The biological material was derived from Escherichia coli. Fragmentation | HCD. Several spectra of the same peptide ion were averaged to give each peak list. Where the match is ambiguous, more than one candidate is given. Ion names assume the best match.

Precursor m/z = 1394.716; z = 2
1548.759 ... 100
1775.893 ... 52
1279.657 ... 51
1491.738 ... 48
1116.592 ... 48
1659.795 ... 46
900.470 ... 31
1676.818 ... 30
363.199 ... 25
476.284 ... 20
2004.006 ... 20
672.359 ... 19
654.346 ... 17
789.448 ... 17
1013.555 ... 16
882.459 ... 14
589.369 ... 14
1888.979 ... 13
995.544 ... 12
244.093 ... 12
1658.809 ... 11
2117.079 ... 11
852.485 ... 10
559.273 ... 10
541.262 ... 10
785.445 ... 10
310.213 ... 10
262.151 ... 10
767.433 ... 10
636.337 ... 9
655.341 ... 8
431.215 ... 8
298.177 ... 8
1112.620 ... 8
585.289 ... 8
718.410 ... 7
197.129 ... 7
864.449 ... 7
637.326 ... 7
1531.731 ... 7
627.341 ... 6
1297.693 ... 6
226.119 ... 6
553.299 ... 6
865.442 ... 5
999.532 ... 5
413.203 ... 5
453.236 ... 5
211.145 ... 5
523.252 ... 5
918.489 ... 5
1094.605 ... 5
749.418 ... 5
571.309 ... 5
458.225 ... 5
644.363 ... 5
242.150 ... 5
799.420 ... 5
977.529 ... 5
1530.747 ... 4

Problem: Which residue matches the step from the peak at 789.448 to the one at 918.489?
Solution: The residue mass of glutamate (E) is 129.043, which matches the gap of 129.041.

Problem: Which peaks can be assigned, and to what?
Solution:
| m/z | ion |
|---|---|
| 242.150 | int QL |
| 244.093 | int DQ |
| 262.151 | y2 |
| 298.177 | b3-H2O |
| 363.199 | y3 |
| 413.203 | b4-H2O |
| 431.215 | b4 |
| 458.225 | int TLDQ |
| 476.284 | y4 |
| 541.262 | b5-H2O |
| 559.273 | b5 |
| 589.369 | y5 |
| 644.363 | a6 |
| 654.346 | b6-H2O |
| 655.341 | b6-H2O isotope |
| 672.359 | b6 |
| 718.410 | y6 |
| 767.433 | b7-H2O |
| 785.445 | b7 |
| 789.448 | y7 |
| 882.459 | b8-H2O |
| 900.470 | b8 |
| 918.489 | y8 |
| 995.544 | b9-H2O |
| 1013.555 | b9 |
| 1094.605 | b10-H2O |
| 1112.620 | b10 |
| 1116.592 | y10 |
| 1279.657 | y11 |
| 1297.693 | b12 |
| 1491.738 | y13 |
| 1530.747 | y14-H2O |
| 1531.731 | y14-NH3 |
| 1548.759 | y14 |
| 1658.809 | y15-H2O |
| 1659.795 | y15-NH3 |
| 1676.818 | y15 |
| 1775.893 | y16 |
| 1888.979 | y17 |
| 2004.006 | y18 |
| 2117.079 | y19 |

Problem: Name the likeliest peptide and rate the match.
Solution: TTLDQLLDIVQGPDYPTEAEIITSR
Estimated confidence: 99%

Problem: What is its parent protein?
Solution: DNA topoisomerase 4 subunit A (parC, P0AFI2), residues 201 to 225.